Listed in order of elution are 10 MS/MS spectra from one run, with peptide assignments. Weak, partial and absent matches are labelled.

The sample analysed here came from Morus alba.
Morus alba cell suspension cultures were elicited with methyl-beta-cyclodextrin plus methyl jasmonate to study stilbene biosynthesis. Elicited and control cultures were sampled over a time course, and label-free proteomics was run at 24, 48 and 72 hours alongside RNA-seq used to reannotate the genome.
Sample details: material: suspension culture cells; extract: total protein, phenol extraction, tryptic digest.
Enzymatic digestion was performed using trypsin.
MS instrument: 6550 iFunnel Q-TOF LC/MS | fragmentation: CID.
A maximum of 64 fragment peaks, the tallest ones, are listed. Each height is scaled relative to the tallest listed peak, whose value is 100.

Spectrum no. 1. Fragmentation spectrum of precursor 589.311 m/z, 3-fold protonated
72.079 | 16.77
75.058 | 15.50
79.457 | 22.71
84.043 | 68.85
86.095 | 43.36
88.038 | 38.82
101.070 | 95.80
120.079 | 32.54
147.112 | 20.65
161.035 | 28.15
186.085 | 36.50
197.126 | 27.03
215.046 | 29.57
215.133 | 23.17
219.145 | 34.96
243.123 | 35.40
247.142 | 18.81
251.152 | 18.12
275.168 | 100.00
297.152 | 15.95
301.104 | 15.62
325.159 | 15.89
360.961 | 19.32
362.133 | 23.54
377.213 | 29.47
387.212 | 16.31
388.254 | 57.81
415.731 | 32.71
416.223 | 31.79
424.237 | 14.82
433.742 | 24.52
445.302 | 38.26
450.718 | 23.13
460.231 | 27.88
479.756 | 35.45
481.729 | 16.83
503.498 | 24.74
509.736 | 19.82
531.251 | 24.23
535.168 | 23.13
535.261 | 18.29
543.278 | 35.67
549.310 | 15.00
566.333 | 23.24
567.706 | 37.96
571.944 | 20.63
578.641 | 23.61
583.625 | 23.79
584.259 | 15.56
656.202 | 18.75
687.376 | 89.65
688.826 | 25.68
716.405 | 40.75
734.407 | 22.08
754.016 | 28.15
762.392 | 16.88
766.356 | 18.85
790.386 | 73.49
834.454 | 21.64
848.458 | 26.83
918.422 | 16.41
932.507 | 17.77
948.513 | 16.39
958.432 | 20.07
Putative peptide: EILHIQGGQCGNQIGAK
Match probability: 90%
PTMs: none
Residues the ladder does not order: E1-I2, L3-H4, I5-Q6, G11-Q13, G15-A16
Peaks accounted for:
- 147.11: y1
- 275.17: y3
- 388.25: y4
- 687.38: y7
- 790.39: y8
- 762.39: y15 2+
- 247.14: b4 2+
- 734.41: b6
- 848.46: b8
- 958.43: y10-NH3
- 716.41: b6-H2O
- 387.21: b7-H2O 2+
- 415.73: b8-H2O 2+
- 416.22: b8-NH3 2+
- 479.76: b9-H2O 2+
- 766.36: b15-NH3 2+
- 583.63: prec-NH3 3+
- 84.04: imm. E-H2O
- 86.10: imm. L/I
- 101.07: imm. Q

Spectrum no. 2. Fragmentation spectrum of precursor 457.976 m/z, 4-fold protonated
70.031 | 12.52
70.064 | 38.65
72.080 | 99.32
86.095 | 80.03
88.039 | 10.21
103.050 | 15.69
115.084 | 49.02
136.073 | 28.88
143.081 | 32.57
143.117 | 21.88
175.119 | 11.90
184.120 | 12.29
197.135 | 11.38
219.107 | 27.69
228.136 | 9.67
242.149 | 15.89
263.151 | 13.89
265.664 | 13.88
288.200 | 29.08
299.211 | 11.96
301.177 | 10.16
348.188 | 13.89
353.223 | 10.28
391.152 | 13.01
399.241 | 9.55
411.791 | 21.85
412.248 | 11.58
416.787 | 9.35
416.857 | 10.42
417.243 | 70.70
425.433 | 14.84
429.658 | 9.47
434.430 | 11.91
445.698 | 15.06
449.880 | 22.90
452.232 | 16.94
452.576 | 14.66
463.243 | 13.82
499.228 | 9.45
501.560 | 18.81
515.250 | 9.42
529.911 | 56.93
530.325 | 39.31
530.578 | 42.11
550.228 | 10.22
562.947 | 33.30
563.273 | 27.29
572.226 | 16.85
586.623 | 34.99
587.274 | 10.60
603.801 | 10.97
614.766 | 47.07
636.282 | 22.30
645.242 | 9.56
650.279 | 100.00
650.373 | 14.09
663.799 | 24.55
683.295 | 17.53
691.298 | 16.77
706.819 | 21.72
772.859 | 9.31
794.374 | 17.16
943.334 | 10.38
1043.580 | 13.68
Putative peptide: AAVPSGASTGVYEALELR plus a calcium ion in place of two protons (+37.947 Da), site not determined
Match probability: 40%
Close rivals: something unlisted (60%)
Peaks accounted for:
- 175.12: y1
- 288.20: y2
- 417.24: y3
- 530.33: y4
- 265.66: y4 2+
- 794.37: y15 2+
- 143.08: b2
- 242.15: b3
- 399.24: y3-H2O
- 70.06: imm. P
- 72.08: imm. V
- 86.10: imm. L/I
- 136.07: imm. Y

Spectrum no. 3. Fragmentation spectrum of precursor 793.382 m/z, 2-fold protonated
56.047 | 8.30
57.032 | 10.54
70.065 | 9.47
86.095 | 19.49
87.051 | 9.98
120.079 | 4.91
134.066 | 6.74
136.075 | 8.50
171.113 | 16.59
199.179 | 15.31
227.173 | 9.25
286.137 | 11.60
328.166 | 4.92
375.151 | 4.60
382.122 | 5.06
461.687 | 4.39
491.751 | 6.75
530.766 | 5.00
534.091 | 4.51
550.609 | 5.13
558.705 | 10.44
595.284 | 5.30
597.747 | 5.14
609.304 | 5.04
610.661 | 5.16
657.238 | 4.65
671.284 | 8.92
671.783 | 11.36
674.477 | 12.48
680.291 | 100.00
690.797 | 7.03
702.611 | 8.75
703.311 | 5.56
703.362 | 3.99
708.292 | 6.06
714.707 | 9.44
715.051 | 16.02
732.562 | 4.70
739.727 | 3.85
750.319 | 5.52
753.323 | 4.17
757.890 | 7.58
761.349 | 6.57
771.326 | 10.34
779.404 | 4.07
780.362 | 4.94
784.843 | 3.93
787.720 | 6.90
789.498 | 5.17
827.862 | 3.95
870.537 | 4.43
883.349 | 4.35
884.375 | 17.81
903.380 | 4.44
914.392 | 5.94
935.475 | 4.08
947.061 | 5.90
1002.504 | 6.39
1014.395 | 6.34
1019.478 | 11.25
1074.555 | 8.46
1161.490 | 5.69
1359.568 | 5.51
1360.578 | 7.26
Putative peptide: IIPTFMCQGGDFTR
Match probability: 50%
Close rivals: something unlisted (50%)
Peaks accounted for:
- 595.28: y5
- 780.36: y7
- 1014.40: y9
- 1161.49: y10
- 1359.57: y12
- 680.29: y12 2+
- 227.17: b2
- 671.28: y12-H2O 2+
- 671.78: y12-NH3 2+
- 199.18: a2
- 382.12: FMC internal
- 70.07: imm. P
- 86.10: imm. L/I
- 120.08: imm. F
- 1360.58: y12 13C

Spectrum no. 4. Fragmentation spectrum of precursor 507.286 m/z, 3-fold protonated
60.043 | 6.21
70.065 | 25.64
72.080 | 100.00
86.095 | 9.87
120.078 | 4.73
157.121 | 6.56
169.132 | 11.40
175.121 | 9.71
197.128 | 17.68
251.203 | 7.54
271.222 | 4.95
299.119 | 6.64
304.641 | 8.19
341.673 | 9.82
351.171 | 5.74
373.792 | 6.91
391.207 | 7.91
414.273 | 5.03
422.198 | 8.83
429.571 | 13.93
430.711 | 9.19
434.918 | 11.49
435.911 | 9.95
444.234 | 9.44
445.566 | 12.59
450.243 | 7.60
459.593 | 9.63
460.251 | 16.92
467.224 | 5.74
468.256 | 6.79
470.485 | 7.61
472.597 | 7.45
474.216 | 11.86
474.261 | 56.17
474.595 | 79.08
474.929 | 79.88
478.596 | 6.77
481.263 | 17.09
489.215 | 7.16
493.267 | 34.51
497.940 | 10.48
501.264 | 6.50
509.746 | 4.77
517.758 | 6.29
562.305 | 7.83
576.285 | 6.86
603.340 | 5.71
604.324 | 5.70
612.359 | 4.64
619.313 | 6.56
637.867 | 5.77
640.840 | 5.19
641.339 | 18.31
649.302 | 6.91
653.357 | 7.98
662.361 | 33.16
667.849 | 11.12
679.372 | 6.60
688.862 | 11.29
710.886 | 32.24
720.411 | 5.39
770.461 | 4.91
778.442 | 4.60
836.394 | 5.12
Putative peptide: unidentified

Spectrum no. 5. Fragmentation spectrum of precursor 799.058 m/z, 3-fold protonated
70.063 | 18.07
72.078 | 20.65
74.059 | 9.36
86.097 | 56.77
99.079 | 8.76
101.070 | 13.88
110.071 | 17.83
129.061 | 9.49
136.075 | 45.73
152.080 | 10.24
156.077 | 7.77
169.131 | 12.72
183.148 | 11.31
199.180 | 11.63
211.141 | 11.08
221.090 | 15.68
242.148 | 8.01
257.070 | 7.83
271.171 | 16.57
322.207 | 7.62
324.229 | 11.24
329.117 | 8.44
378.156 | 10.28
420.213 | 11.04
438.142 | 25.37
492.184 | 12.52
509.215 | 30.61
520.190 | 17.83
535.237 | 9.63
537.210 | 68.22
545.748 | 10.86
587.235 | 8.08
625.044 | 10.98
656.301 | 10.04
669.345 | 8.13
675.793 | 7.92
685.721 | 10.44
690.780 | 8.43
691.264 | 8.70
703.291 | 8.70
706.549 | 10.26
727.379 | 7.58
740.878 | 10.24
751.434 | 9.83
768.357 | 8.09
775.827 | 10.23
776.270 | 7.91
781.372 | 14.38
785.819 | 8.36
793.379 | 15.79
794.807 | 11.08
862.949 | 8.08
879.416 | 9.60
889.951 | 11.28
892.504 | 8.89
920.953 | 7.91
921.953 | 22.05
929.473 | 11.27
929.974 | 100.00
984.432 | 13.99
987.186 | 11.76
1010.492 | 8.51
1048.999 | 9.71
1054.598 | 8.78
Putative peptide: YGCNVPLLLMNSFNTHDDTLK
Match probability: 30%
Close rivals: something unlisted (70%)
Peaks accounted for:
- 74.06: y1 2+
- 768.36: y13 2+
- 929.97: y16 2+
- 221.09: b2
- 438.14: b4
- 537.21: b5
- 920.95: y16-H2O 2+
- 509.22: a5
- 793.38: prec-NH3 3+
- 183.15: PL-CO internal
- 211.14: PL internal
- 324.23: PLL internal
- 70.06: imm. P
- 86.10: imm. L/I
- 110.07: imm. H
- 136.08: imm. Y

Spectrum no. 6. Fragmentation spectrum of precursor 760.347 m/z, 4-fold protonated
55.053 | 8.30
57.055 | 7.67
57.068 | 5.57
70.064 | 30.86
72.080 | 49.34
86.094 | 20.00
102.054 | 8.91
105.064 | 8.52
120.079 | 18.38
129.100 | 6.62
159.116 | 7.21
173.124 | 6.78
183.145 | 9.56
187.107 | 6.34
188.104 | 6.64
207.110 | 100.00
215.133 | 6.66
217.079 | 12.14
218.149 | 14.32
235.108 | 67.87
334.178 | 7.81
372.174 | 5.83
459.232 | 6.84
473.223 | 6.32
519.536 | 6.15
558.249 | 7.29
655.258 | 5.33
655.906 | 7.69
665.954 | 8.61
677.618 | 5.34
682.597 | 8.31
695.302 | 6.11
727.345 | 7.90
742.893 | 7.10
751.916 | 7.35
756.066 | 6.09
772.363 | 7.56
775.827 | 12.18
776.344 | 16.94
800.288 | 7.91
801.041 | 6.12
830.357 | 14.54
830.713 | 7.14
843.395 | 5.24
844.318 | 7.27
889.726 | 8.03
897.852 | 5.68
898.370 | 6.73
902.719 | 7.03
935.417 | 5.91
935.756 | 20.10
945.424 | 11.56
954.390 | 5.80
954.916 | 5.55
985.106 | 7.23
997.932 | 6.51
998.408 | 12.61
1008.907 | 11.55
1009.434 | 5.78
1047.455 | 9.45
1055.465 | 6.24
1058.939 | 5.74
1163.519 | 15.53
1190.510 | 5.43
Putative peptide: no peptide assigned

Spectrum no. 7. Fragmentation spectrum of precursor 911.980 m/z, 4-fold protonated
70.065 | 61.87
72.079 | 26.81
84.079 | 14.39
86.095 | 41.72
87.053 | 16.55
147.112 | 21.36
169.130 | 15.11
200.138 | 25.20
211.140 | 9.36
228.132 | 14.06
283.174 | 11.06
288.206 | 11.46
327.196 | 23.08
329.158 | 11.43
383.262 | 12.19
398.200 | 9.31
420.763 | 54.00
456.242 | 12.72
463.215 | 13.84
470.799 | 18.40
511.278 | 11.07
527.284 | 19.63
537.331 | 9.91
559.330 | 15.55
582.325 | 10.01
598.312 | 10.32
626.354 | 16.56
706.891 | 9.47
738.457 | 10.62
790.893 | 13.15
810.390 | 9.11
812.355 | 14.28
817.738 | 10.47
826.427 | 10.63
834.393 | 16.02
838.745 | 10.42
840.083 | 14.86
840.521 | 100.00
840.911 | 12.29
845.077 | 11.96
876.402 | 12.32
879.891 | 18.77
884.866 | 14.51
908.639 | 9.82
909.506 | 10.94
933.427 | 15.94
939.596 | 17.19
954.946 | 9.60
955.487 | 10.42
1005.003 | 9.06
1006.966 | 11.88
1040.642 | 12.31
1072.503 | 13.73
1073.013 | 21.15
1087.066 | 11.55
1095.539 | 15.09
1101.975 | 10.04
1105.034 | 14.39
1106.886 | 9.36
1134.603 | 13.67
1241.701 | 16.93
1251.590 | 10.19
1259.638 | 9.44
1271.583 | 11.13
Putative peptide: not identified

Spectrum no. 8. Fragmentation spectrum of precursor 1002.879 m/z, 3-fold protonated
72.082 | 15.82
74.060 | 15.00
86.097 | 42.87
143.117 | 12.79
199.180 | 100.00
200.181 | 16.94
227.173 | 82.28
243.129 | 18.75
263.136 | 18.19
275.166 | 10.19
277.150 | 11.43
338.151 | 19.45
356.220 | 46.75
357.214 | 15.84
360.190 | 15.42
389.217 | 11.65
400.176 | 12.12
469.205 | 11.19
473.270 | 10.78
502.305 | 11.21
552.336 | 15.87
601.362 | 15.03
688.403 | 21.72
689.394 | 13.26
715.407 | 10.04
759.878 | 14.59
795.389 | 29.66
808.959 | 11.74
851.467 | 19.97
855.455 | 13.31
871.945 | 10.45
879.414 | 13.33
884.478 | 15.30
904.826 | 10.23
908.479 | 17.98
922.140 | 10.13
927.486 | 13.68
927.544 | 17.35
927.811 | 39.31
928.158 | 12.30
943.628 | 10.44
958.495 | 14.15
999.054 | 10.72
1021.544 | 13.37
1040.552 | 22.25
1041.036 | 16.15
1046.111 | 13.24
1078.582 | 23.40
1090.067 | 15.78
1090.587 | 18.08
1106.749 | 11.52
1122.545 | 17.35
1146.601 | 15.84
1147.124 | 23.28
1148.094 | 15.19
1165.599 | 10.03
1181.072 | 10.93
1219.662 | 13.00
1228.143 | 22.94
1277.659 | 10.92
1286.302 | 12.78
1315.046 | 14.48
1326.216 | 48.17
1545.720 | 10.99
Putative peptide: LLEPVYLVEIQAPEQALGGIYSVLNQK + a sodium ion in place of a proton (+21.982 Da) (site open)
Match probability: 90%
Peaks accounted for:
- 74.06: y1 2+
- 275.17: y2
- 389.22: y3
- 502.31: y4
- 601.36: y5
- 688.40: y6
- 851.47: y7
- 1078.58: y10
- 855.46: y16 2+
- 1040.55: y19 2+
- 1090.07: y20 2+
- 1146.60: y21 2+
- 1228.14: y22 2+
- 1277.66: y23 2+
- 1326.22: y24 2+
- 927.49: y25 3+
- 227.17: b2
- 356.22: b3
- 552.34: b5
- 715.41: b6
- 927.54: b8
- 199.18: a2
- 263.14: VY internal
- 360.19: PVY internal
- 72.08: imm. V
- 86.10: imm. L/I

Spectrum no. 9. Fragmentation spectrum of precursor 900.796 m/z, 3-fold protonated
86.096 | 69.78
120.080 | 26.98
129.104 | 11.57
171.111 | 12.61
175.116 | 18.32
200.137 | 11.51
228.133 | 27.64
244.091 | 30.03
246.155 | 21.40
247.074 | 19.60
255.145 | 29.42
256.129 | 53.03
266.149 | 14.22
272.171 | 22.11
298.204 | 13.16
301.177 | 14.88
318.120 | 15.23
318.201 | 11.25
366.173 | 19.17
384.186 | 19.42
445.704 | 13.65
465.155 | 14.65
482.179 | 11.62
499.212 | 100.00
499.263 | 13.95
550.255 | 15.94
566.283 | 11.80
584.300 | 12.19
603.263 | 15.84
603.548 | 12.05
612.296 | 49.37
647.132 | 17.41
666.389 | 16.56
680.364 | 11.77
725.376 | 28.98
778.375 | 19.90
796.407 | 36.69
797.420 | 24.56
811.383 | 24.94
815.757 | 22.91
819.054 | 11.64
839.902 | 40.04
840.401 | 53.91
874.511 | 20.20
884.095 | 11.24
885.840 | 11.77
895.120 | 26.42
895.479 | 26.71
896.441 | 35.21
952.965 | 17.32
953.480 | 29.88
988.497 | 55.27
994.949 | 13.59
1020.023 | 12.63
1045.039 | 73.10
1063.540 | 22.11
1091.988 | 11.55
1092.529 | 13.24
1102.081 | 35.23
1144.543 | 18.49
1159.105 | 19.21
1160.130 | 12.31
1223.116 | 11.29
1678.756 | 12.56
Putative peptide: (fo)-NLQDIIAILGMDELSEDDKLTVAR
Match probability: 35%
Close rivals: something unlisted (65%)
Peaks accounted for:
- 175.12: y1
- 246.16: y2
- 811.38: y14 2+
- 1678.76: y15
- 839.90: y15 2+
- 896.44: y16 2+
- 952.97: y17 2+
- 988.50: y18 2+
- 1045.04: y19 2+
- 1159.11: y21 2+
- 1223.12: y22 2+
- 815.76: y22 3+
- 256.13: b2
- 384.19: b3
- 499.21: b4
- 612.30: b5
- 725.38: b6
- 796.41: b7
- 366.17: b3-H2O
- 482.18: b4-NH3
- 228.13: a2
- 584.30: a5
- 895.12: prec-NH3 3+
- 171.11: LG internal
- 244.09: QD internal
- 247.07: MD internal
- 86.10: imm. L/I
- 840.40: y15 2+ 13C

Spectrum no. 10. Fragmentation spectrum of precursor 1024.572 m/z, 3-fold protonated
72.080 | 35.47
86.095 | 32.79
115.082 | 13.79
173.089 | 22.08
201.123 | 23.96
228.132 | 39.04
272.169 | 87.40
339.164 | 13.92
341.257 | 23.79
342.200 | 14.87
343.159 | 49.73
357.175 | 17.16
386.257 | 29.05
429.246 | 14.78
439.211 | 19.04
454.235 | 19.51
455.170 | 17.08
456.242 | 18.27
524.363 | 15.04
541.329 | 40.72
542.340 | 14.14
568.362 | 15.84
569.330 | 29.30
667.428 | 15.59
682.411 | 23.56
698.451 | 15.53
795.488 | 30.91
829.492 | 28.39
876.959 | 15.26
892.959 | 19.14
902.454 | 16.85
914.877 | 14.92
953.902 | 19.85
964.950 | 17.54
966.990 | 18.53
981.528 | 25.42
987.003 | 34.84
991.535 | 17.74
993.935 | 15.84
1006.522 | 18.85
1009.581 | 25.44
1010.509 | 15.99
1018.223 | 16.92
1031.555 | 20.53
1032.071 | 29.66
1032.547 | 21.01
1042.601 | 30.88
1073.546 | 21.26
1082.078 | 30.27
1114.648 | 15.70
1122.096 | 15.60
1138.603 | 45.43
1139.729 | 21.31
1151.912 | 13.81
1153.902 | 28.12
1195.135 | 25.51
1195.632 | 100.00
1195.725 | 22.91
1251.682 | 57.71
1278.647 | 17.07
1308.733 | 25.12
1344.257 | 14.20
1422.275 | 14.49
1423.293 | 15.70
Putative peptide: VQDLLLLDVTPLSLGIETAGGVMTVLIPR and a potassium ion in place of a proton (+37.956 Da), position not fixed by the fragments
Match probability: 20%
Close rivals: VQDLLLLDVTPLSLGLETAGGVMTVLIPR with a potassium ion in place of a proton (+37.956 Da) (unlocalised) (20%); something unlisted (60%)
These differ only by I and L, which have the same mass.
Peaks accounted for (first sequence):
- 272.17: y2
- 698.45: y6
- 829.49: y7
- 1042.60: y10
- 981.53: y19 2+
- 1195.63: y23 2+
- 1308.73: y25 2+
- 991.54: y28 3+
- 228.13: b2
- 343.16: b3
- 456.24: b4
- 569.33: b5
- 682.41: b6
- 795.49: b7
- 1009.58: b9
- 439.21: b4-NH3
- 541.33: a5
- 201.12: VT internal
- 342.20: DLL internal
- 357.18: QDL internal
- 72.08: imm. V
- 86.10: imm. L/I